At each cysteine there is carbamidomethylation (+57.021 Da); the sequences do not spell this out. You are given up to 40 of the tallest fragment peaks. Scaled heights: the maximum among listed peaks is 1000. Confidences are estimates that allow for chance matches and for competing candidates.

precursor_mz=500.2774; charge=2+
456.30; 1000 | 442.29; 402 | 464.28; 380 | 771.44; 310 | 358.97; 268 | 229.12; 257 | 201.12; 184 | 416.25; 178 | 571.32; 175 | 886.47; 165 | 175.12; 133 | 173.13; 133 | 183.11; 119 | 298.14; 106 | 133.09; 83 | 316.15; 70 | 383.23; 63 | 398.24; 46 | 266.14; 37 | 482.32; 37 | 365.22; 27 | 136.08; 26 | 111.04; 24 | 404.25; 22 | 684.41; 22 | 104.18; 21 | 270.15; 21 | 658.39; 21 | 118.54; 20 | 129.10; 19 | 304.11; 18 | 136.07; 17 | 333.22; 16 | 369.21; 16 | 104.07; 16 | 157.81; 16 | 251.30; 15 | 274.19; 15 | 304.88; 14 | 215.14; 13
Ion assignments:
175.12 y1
201.12 a2
229.12 b2
298.14 b3-H2O
316.15 b3
456.30 y4
571.32 y5
684.41 y6
771.44 y7
886.47 y8
Candidate sequences:
  LDSIDPALR - 0.99
Modifications: none
Monoisotopic mass: 998.5397 Da
Intensity explained: 54%
Bonds covered: 6 of 8
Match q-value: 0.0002
Observed mass: 998.540 Da
Residues whose order the peaks leave open: P6-L8

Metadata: Material from Mus musculus was analysed. Digestion was done with trypsin. The measurements were made on Q Exactive HF. Peaks come from MaxQuant's processed lists, in which most multiply charged fragments are given as 1+.